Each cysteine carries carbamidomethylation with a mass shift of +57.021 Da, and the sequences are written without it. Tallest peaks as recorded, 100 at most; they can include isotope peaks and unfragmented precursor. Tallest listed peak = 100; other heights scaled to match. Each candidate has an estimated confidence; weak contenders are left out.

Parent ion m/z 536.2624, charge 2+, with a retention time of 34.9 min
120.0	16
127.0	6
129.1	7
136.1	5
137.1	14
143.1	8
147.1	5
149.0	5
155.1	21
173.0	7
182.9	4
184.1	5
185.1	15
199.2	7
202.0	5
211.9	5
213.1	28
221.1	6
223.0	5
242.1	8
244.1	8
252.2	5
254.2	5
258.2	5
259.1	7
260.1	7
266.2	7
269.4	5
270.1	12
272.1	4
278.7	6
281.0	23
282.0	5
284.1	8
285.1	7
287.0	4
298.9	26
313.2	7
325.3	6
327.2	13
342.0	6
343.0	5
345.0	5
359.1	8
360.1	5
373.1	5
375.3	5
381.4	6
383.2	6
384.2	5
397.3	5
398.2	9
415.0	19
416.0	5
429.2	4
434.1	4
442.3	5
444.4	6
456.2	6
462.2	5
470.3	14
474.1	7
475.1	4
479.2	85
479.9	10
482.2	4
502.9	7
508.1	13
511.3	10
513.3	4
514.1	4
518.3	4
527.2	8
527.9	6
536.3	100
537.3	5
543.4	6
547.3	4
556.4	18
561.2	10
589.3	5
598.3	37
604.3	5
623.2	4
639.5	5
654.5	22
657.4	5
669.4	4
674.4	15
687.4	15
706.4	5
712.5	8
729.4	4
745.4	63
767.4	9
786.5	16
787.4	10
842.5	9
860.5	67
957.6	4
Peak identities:
  479.2 y8(2+)
  860.5 y7
  745.4 y6
  598.3 y5
  155.1 y1
  120.0 immonium F
  137.1 y1-H2O
  327.2 b4
  508.1 y9(2+)
  561.2 b6
  511.3 y4
  527.2 p-H2O(2+)
  284.1 y2
  266.2 y2-H2O
  474.1 b5
  456.2 b5-H2O
  184.1 a3
  397.3 y3
Matches:
1. GGPDFSNLEK(+8) 0.99
Modified residues: a heavy SILAC label on K10 | Formula: C40[13C]6H70N10[15N]2O17 | Matched intensity: 35% | Protein: NudC domain-containing protein 2 (NUDCD2, Q8WVJ2) | Order not shown by the fragments: none

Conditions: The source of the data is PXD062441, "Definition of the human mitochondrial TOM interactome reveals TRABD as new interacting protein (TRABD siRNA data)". Sample species: Homo sapiens. Recorded for this sample: strain: HEK293 Flp-In T-REx; material: whole cell lysate; medium: SILAC DMEM high glucose with 10% dialyzed FBS; time: 72 h after siRNA transfection; silac mix: TRABD siRNA versus non-targeting siRNA. Proteolytic enzyme: trypsin. Precursors were fragmented using HCD; instrument: Orbitrap Ascend. Fragment masses are of low resolution, good to about 0.5 m/z.